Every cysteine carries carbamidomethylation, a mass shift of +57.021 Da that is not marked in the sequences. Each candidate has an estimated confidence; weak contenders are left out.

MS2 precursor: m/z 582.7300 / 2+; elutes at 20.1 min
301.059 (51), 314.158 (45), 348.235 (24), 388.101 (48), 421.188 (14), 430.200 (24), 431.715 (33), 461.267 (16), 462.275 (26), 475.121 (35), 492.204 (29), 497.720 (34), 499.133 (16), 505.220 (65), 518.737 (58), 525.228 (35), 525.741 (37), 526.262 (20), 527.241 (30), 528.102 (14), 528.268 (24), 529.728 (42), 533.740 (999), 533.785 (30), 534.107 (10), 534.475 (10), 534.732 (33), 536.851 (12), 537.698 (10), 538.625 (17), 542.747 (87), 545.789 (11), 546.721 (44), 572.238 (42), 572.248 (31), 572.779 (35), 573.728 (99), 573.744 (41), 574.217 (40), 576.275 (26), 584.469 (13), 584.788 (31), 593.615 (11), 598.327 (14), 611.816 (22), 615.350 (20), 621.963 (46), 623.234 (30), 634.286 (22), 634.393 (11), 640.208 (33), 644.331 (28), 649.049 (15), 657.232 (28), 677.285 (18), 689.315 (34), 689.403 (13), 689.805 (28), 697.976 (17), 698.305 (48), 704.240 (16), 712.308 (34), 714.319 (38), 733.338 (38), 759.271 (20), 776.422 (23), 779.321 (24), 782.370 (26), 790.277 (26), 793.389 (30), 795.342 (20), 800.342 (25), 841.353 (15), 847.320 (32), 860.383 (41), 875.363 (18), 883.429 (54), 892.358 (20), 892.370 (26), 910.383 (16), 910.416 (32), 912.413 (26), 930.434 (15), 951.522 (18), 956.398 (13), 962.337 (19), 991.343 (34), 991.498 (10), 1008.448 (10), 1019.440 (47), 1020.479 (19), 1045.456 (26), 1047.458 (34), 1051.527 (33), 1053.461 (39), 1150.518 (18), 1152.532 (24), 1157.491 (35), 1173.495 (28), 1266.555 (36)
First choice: RS[Phospho]EGFSMDR
Est. probability: 0.95
Calculated mass: 1163.4431 Da | Precursor error: +2.0 ppm | Explained intensity: 34% | Backbone bonds with an ion: 4 of 8 | Organism: Homo sapiens | Order not shown by the fragments: R1-S2, G4-F5, M7-R9
Fragment ions: 421.188 = y3 | 712.308 = y6 | 841.353 = y7 | 657.232 = b5 | 910.383 = y8-H3PO4 | 640.208 = b5-NH3 | 892.358 = b8-H3PO4 | 533.740 = precursor-H3PO4++ | 573.728 = precursor-H2O++ | 574.217 = precursor-NH3++

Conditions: Sample organism: Homo sapiens. Sample conditions: strain: HEK293T; material: cell lysate; extract: TiO2 phosphopeptide enrichment. Enzyme: trypsin.